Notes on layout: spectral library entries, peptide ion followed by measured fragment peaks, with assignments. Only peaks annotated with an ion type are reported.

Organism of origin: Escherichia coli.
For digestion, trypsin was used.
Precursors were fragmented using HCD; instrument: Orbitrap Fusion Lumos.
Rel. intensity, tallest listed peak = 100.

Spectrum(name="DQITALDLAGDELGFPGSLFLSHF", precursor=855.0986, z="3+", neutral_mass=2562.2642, mz=np.array([1004.523,502.765,244.093,1208.612,642.348,1242.589,941.496,1412.693,357.178,511.252,870.459,1151.591,757.375,576.299,907.470,1559.761,650.331,458.226,303.146,1321.695,390.178,850.447,529.263,1623.795,739.367,986.512,1622.789,763.415,923.486,1104.058,302.099,502.268,1113.543,440.215,229.119,852.450,624.338,227.067,415.184]), ab=np.array([100,38,31,31,14,14,13,13,11,10,9,9,9,9,9,8,7,7,6,6,5,5,4,4,4,4,3,3,3,3,3,3,3,3,3,3,3,3,2]), label=["y9","y9^2+","b2","y11","b6","b12","b9","b14","b3","b5-H2O","b8","y10","b7","y10^2+","y8","b15","y5","b4","y2","y12","y3","y7","b5","y15 13C","b7-H2O","y9-H2O","y15","y6","b9-H2O","y21^2+","int. GDE","int. PGSLF","b11","b4-H2O","int. LD","b8-H2O","b6-H2O","b2-NH3","int. GDEL"])
Certainty: firm, 99%

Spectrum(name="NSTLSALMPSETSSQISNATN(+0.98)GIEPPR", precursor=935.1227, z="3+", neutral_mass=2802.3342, mz=np.array([369.226,993.981,993.479,1156.565,818.412,498.270,884.452,687.371,1059.502,668.376,800.402,1059.000,1069.533,783.403,955.489,1269.651,801.387,398.205,670.344,285.120,175.120,574.286,556.275,202.083,229.101]), ab=np.array([100,77,52,40,33,27,24,22,20,17,15,14,13,13,12,11,10,9,8,8,7,7,7,6,6]), label=["y3","y19^2+ 13C","y19^2+","y11","b8","y4","y8","b7","y20^2+ 13C","y6","b8-H2O","y20^2+","y10","y7","y9","y12","b8-NH3","b4-H2O","b7-NH3","b3-H2O","y1","b6","b6-H2O","b2","int. MP"])
Certainty: firm, 99%